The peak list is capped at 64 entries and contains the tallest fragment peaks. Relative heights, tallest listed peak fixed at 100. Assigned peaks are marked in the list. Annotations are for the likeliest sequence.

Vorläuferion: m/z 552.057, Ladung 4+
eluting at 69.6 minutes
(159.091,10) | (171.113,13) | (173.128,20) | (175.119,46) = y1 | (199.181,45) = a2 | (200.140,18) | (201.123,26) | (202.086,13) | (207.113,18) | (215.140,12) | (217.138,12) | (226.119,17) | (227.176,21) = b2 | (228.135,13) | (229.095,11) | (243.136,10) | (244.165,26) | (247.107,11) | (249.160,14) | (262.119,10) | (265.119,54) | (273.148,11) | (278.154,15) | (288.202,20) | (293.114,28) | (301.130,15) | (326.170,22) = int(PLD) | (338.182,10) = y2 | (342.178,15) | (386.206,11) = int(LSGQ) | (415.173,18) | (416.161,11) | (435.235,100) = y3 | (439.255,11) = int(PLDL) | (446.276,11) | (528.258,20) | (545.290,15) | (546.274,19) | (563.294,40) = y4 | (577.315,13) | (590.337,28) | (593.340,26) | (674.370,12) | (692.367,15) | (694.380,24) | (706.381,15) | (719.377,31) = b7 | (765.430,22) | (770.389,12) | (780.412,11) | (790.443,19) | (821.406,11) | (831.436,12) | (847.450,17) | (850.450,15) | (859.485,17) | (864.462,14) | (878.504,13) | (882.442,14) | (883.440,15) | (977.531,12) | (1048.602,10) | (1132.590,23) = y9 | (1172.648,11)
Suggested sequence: ILSGQYGILKPLDLMQPYR
Reliability: 90%
Cleavages seen: 7 of 18
Source protein: UPF0246 protein SAMN05192540_0223 (SAMN05192540_0223, A0A1H4J9C2)
Residues: 110-128
Precursor neutral mass: 2204.199 Da
Order not shown by the fragments: S3-G7, I8-K10, P11-M15

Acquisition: Taxon: Maribacter sp. MAR_2009_72. Recorded for this sample: strain: MAR_2009_72 (DSM 29384); material: cells; medium: HaHa_100V with 0.3 g/L casamino acids; treatment: galactose; dose: 2 g/L; time: harvest at OD600 0.25. For digestion, trypsin was used. The instrument was Q Exactive HF, and the fragmentation method was HCD.